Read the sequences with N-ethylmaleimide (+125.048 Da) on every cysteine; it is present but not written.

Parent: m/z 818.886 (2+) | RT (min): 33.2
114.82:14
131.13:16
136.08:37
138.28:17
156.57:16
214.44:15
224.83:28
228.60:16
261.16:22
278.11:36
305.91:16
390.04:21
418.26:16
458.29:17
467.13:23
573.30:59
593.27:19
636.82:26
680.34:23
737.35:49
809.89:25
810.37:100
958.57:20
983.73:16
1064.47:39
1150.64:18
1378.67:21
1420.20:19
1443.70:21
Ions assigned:
mz,ion
136.08,immonium Y
261.16,y2
278.11,b2
573.30,y5
636.82,y11²⁺
680.34,y12²⁺
737.35,y13²⁺
809.89,precursor-H2O²⁺
810.37,precursor-NH3²⁺
1064.47,b9
Peptide: YNSNDNSLRPTNNK (90%)
Modified residues: none; Molecular formula: C66H105N23O26; Calculated mass: 1635.7601 Da; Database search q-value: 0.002; Source protein: Ataxin-2 homolog (Atx2, Q8SWR8); Position in protein: 23-36; Species: Drosophila melanogaster

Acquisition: Sample source (organism): Drosophila melanogaster. The sample: strain: S2R+; material: cells; genotype: control knockdown (lacZ dsRNA). Peptides were generated by digestion with trypsin. Mass spectrometer Q Exactive Plus, fragmentation HCD.